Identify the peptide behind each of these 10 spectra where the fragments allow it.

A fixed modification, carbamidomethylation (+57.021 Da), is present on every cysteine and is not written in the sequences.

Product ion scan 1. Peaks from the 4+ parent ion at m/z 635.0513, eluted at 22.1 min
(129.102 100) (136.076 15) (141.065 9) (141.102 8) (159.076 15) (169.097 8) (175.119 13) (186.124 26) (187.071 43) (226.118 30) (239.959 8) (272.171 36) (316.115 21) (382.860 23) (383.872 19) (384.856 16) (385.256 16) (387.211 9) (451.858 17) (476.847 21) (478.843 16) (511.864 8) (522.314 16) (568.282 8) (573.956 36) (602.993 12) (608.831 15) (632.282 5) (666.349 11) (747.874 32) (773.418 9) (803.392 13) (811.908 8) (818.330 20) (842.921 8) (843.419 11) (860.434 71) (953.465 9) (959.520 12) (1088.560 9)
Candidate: GKGEEMGEPQYDKEVSHNHLPR
Match confidence: firm
Other contenders: none close
Modifications: none
Monoisotopic mass: 2536.1765 Da
Interpreted peaks:
(129.102 100)[unknown] (136.076 15)[immonium Y] (141.065 9)[unknown] (141.102 8)[unknown] (159.076 15)[GE-CO internal] (169.097 8)[b2-NH3] (175.119 13)[y1] (186.124 26)[b2] (187.071 43)[GE internal] (226.118 30)[b3-NH3] (239.959 8)[unknown] (272.171 36)[y2] (316.115 21)[GEE internal] (382.860 23)[unknown] (383.872 19)[unknown] (384.856 16)[unknown] (385.256 16)[y3] (387.211 9)[y6++] (451.858 17)[unknown] (476.847 21)[unknown] (478.843 16)[unknown] (511.864 8)[unknown] (522.314 16)[y4] (568.282 8)[unknown] (573.956 36)[y14+++] (602.993 12)[unknown] (608.831 15)[y10++] (632.282 5)[unknown] (666.349 11)[y11++] (747.874 32)[y12++] (773.418 9)[y6] (803.392 13)[y13-NH3++] (811.908 8)[y13++] (818.330 20)[b8] (842.921 8)[unknown] (843.419 11)[y7-NH3] (860.434 71)[unknown] (953.465 9)[y16++] (959.520 12)[y8] (1088.560 9)[y9]

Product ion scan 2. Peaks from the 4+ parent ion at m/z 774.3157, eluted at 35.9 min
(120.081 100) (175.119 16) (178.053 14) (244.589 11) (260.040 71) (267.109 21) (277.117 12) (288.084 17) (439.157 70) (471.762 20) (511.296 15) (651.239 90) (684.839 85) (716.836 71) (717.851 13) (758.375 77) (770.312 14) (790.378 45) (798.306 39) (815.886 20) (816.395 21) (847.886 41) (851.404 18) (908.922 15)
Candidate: HEGDPDFEDGDDADFPM(+15.99)MDEGRQPLSR
Match confidence: tentative
Other contenders: HEGDPDFEDGDDADFPMM(+15.99)DEGRQPLSR (tentative)
The fragments leave the site open.
Interpreted peaks, taking the likeliest candidate:
(120.081 100)[immonium F] (175.119 16)[y1] (178.053 14)[unknown] (244.589 11)[unknown] (260.040 71)[unknown] (267.109 21)[b2] (277.117 12)[FE internal] (288.084 17)[DGD internal] (439.157 70)[b4] (471.762 20)[y8++] (511.296 15)[unknown] (651.239 90)[b6] (684.839 85)[y12-CH4SO++] (716.836 71)[y12++] (717.851 13)[unknown] (758.375 77)[y13-CH4SO++] (770.312 14)[a7] (790.378 45)[y13++] (798.306 39)[b7] (815.886 20)[y14-CH4SO++] (816.395 21)[y14-CH4SO++ isotope] (847.886 41)[y14++] (851.404 18)[unknown] (908.922 15)[unknown]

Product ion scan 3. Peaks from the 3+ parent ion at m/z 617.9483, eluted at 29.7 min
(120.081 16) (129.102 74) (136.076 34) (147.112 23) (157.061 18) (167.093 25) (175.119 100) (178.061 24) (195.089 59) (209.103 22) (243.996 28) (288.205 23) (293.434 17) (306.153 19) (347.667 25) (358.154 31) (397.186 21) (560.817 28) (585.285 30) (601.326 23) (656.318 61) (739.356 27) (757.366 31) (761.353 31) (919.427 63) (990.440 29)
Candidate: no confident match

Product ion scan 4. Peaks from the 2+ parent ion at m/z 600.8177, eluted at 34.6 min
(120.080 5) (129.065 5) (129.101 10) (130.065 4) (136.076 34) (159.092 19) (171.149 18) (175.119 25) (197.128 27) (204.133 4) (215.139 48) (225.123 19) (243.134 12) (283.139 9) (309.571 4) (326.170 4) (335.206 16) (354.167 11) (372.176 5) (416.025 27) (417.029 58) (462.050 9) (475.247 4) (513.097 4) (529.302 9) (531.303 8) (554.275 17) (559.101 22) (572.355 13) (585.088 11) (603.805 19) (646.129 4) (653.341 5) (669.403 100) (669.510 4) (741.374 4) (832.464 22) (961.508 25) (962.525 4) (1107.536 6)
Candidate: unknown

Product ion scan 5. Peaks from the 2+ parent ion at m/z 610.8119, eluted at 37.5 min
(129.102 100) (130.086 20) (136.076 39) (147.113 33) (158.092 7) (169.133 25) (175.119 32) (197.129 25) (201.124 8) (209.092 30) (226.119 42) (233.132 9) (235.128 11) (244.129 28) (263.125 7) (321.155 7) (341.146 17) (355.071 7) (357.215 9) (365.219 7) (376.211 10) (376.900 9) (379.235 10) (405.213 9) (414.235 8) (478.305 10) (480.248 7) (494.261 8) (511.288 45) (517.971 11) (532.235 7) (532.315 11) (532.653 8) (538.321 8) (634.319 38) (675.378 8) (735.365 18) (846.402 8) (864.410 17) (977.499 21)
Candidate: DKIETPDQFK
Match confidence: good
Other contenders: none close
Modifications: none
Monoisotopic mass: 1219.6085 Da
Interpreted peaks:
(129.102 100)[y1-H2O] (130.086 20)[y1-NH3] (136.076 39)[unknown] (147.113 33)[y1] (158.092 7)[unknown] (169.133 25)[unknown] (175.119 32)[unknown] (197.129 25)[unknown] (201.124 8)[unknown] (209.092 30)[unknown] (226.119 42)[b2-H2O] (233.132 9)[unknown] (235.128 11)[unknown] (244.129 28)[b2] (263.125 7)[unknown] (321.155 7)[unknown] (341.146 17)[PDQ internal] (355.071 7)[unknown] (357.215 9)[b3] (365.219 7)[unknown] (376.211 10)[unknown] (376.900 9)[unknown] (379.235 10)[unknown] (405.213 9)[y3-NH3] (414.235 8)[unknown] (478.305 10)[unknown] (480.248 7)[y8-H2O++] (494.261 8)[unknown] (511.288 45)[unknown] (517.971 11)[unknown] (532.235 7)[unknown] (532.315 11)[unknown] (532.653 8)[unknown] (538.321 8)[unknown] (634.319 38)[y5] (675.378 8)[unknown] (735.365 18)[y6] (846.402 8)[y7-H2O] (864.410 17)[y7] (977.499 21)[y8]

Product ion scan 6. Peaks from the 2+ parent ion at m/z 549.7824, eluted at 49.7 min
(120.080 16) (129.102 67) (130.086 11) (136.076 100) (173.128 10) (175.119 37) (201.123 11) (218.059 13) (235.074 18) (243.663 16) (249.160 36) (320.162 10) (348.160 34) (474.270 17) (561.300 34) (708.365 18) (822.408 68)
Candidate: IYNFSPTTR
Match confidence: good
Other contenders: none close
Modifications: none
Monoisotopic mass: 1097.5506 Da
Protein: Peroxidase 45 (PER45, Q96522)
Residues: 207-215
Interpreted peaks:
(120.080 16)[immonium F] (129.102 67)[unknown] (130.086 11)[unknown] (136.076 100)[immonium Y] (173.128 10)[unknown] (175.119 37)[y1] (201.123 11)[unknown] (218.059 13)[unknown] (235.074 18)[unknown] (243.663 16)[unknown] (249.160 36)[a2] (320.162 10)[unknown] (348.160 34)[unknown] (474.270 17)[y4] (561.300 34)[y5] (708.365 18)[y6] (822.408 68)[y7]

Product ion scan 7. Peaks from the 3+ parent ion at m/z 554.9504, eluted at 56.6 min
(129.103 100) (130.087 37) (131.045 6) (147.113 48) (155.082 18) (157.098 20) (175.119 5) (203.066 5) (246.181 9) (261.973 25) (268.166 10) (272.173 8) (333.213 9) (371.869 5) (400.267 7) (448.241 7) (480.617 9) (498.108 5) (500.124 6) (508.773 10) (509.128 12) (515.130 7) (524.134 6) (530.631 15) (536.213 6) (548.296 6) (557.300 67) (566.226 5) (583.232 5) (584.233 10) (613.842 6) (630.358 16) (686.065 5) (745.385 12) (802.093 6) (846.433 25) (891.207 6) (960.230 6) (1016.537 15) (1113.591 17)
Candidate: no confident match

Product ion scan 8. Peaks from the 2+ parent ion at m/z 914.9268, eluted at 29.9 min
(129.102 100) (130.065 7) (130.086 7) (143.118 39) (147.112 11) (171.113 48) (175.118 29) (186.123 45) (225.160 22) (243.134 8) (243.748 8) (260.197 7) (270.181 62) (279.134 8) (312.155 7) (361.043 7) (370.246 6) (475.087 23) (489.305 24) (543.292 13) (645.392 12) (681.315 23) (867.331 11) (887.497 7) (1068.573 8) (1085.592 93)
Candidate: no reliable match

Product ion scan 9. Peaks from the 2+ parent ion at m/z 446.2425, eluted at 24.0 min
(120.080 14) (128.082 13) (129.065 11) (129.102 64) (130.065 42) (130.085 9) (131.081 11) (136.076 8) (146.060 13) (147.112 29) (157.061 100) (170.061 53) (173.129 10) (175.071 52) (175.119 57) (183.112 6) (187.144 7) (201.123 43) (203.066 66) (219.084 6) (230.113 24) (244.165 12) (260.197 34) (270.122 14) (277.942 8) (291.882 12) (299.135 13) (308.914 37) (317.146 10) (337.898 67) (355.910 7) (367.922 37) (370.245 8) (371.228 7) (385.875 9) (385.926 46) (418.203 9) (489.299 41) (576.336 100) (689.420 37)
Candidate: SDLSTQLK
Match confidence: good
Other contenders: none close
Modifications: none
Monoisotopic mass: 890.4709 Da
Interpreted peaks:
(120.080 14)[unknown] (128.082 13)[unknown] (129.065 11)[unknown] (129.102 64)[y1-H2O] (130.065 42)[unknown] (130.085 9)[y1-NH3] (131.081 11)[unknown] (136.076 8)[unknown] (146.060 13)[unknown] (147.112 29)[y1] (157.061 100)[unknown] (170.061 53)[unknown] (173.129 10)[unknown] (175.071 52)[a2] (175.119 57)[unknown] (183.112 6)[unknown] (187.144 7)[unknown] (201.123 43)[unknown] (203.066 66)[b2] (219.084 6)[unknown] (230.113 24)[unknown] (244.165 12)[unknown] (260.197 34)[y2] (270.122 14)[unknown] (277.942 8)[unknown] (291.882 12)[unknown] (299.135 13)[STQ-H2O internal] (308.914 37)[unknown] (317.146 10)[STQ internal] (337.898 67)[unknown] (355.910 7)[unknown] (367.922 37)[unknown] (370.245 8)[y3-H2O] (371.228 7)[y3-NH3] (385.875 9)[unknown] (385.926 46)[unknown] (418.203 9)[unknown] (489.299 41)[y4] (576.336 100)[y5] (689.420 37)[y6]

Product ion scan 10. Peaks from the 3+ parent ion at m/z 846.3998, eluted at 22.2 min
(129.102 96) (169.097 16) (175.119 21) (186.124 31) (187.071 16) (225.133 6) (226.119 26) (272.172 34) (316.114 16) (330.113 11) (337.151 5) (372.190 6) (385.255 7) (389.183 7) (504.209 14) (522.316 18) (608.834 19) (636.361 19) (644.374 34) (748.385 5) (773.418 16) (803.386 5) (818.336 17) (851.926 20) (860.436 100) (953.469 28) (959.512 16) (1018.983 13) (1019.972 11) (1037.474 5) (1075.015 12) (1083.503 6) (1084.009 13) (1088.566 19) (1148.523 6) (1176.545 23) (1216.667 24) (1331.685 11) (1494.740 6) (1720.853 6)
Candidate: GKGEEMGEPQYDKEVSHNHLPR
Match confidence: firm
Other contenders: none close
Modifications: none
Monoisotopic mass: 2536.1765 Da
Interpreted peaks:
(129.102 96)[unknown] (169.097 16)[b2-NH3] (175.119 21)[y1] (186.124 31)[b2] (187.071 16)[GE internal] (225.133 6)[b3-H2O] (226.119 26)[b3-NH3] (272.172 34)[y2] (316.114 16)[GEE internal] (330.113 11)[unknown] (337.151 5)[unknown] (372.190 6)[b4] (385.255 7)[y3] (389.183 7)[PQY internal] (504.209 14)[PQYD internal] (522.316 18)[y4] (608.834 19)[y10++] (636.361 19)[y5] (644.374 34)[unknown] (748.385 5)[unknown] (773.418 16)[y6] (803.386 5)[y13-NH3++] (818.336 17)[b8] (851.926 20)[y14-NH3++] (860.436 100)[y7] (953.469 28)[y16++] (959.512 16)[y8] (1018.983 13)[y17++] (1019.972 11)[unknown] (1037.474 5)[unknown] (1075.015 12)[unknown] (1083.503 6)[y18++] (1084.009 13)[y18++ isotope] (1088.566 19)[y9] (1148.523 6)[unknown] (1176.545 23)[y20++] (1216.667 24)[y10] (1331.685 11)[y11] (1494.740 6)[y12] (1720.853 6)[unknown]

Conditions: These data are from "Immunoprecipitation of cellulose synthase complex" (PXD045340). The sample was taken from Arabidopsis thaliana. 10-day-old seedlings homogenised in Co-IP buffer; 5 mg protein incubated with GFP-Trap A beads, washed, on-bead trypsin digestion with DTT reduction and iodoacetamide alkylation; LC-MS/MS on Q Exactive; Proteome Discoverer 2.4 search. The sample: material: seedlings; genotype: expressing LTi6b-GFP; treatment: control bait LTi6b-GFP; time: 10 days old; extract: GFP-Trap immunoprecipitation, on-bead trypsin digest. Enzyme: trypsin. Peptides were fragmented with HCD and the spectra were recorded on Q Exactive.